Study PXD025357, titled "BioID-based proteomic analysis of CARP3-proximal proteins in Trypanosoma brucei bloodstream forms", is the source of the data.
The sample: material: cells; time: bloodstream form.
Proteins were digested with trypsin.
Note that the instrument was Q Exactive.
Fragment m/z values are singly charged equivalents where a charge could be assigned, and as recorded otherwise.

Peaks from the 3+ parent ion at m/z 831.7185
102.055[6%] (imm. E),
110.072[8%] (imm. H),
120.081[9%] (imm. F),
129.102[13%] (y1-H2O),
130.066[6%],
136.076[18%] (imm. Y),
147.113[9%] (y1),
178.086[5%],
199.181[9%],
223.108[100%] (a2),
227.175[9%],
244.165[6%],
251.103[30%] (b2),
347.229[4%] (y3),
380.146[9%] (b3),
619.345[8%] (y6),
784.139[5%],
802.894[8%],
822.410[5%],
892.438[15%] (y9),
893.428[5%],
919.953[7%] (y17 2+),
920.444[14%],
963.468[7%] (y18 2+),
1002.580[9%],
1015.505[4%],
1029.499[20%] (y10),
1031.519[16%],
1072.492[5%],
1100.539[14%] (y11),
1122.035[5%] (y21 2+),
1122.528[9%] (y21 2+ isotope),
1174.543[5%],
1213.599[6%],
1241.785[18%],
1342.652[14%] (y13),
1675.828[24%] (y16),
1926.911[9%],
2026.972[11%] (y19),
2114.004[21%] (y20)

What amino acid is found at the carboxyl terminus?
K, lysine.

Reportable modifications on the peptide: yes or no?
No, none to report.

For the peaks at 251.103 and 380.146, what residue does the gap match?
A residue mass of 129.043, that of glutamate (E), matches the observed gap of 129.043.

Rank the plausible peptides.
  SYESTSYSFVELAHGTDGNTSLK, 99%

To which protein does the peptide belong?
Uncharacterized protein (Tb11.02.0010, Q386R9), residues 49 to 71.

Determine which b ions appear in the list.
b2 and b3.